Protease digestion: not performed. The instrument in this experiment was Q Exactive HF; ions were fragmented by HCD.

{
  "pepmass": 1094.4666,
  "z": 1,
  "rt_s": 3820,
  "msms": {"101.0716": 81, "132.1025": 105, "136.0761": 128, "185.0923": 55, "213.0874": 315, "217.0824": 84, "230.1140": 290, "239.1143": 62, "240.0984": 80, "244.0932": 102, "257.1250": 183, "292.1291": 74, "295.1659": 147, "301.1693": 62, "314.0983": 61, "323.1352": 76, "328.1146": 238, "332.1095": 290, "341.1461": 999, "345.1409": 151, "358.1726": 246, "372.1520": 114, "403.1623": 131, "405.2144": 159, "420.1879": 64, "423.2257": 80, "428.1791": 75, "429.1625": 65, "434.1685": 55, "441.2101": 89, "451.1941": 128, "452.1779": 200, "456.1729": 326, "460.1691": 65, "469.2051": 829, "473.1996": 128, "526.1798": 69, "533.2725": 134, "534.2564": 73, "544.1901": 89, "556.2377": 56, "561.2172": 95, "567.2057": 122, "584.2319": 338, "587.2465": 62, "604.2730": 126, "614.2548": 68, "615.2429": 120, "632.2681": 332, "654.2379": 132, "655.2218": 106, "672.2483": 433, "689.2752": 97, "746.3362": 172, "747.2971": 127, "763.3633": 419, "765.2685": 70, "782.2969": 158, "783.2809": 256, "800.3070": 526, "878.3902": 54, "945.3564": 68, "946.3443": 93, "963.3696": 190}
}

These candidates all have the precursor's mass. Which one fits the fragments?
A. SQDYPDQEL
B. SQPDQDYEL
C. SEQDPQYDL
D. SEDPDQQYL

The answer is D. b and y ions with a match: 2 for A, 4 for B, 6 for C and 12 for D.

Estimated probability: 99%
What each peak is:
| m/z | ion |
|---|---|
| 101.0716 | immonium Q |
| 132.1025 | y1 |
| 136.0761 | immonium Y |
| 217.0824 | b2 |
| 295.1659 | y2 |
| 328.1146 | internal-DPD |
| 332.1095 | b3 |
| 341.1461 | internal-PDQ |
| 372.1520 | internal-DQQ |
| 405.2144 | y3-H2O |
| 420.1879 | internal-QQY |
| 423.2257 | y3 |
| 429.1625 | b4 |
| 456.1729 | internal-DPDQ |
| 469.2051 | internal-PDQQ |
| 526.1798 | b5-H2O |
| 533.2725 | y4-H2O |
| 534.2564 | y4-NH3 |
| 544.1901 | b5 |
| 632.2681 | internal-PDQQY |
| 654.2379 | b6-H2O |
| 655.2218 | b6-NH3 |
| 672.2483 | b6 |
| 746.3362 | y6-NH3 |
| 763.3633 | y6 |
| 782.2969 | b7-H2O |
| 783.2809 | b7-NH3 |
| 800.3070 | b7 |
| 878.3902 | y7 |
| 945.3564 | b8-H2O |
| 946.3443 | b8-NH3 |
| 963.3696 | b8 |